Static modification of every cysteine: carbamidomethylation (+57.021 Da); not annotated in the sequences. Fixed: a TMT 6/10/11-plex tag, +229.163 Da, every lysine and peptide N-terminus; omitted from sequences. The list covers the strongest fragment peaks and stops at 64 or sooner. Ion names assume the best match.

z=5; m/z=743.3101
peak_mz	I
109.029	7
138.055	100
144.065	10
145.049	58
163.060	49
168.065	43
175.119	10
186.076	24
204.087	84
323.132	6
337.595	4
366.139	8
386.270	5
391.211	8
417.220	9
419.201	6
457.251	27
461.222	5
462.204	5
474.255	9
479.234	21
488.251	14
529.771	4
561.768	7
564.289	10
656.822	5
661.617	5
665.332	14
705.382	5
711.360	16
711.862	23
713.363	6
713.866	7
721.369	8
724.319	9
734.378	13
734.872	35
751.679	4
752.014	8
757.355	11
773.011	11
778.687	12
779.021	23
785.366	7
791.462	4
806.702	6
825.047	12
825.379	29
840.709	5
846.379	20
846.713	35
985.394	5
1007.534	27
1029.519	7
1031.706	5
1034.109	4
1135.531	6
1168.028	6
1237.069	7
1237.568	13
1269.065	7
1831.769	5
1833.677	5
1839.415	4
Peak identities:
138.06 → ox HexNAc fragment
144.07 → ox HexNAc fragment
168.07 → ox HexNAc-2H2O
175.12 → y1
186.08 → ox HexNAc-H2O
204.09 → ox HexNAc
366.14 → ox HexHexNAc
386.27 → b1
391.21 → b4 2+
417.22 → y4
488.25 → b6 2+
561.77 → b7 2+
564.29 → y5
724.32 → y6
778.69 → Y0 3+
779.02 → Y0 3+ 13C
846.38 → Y1 3+
846.71 → Y1 3+ 13C
985.39 → y8
1269.07 → Y1 2+
Proposed sequence: RHEEGHM[+15.9949]LN[+1378.4757]CTCFGQGR
Estimated probability: 90%
Modifications: oxidation on M7 and an N-glycan of composition HexNAc2Hex6 on N9 | Chemical formula: C143[13C]4H235N34[15N]O70S3 | Monoisotopic mass: 3711.5172 Da | Precursor mass error: -0.8 ppm | Intensity explained: 46% | Backbone bonds with an ion: 9 of 16 | Source protein: Fibronectin (Fn1, P11276) | Taxon: Mus musculus | Neutral mass: 3711.514 Da | Residues the ladder does not order: H2-E4, G5-H6, L8-N9, C10-T11, G14-G16

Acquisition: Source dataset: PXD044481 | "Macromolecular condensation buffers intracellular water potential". The sample was obtained from Mus musculus. Recorded for this sample: material: primary lung fibroblasts; tmt channels: control, hypoosmotic, hyperosmotic, low temperature, high temperature (duplicates) mixed in one run. The protease here was trypsin. The fragmentation method was HCD, and the measurements were made on Q Exactive.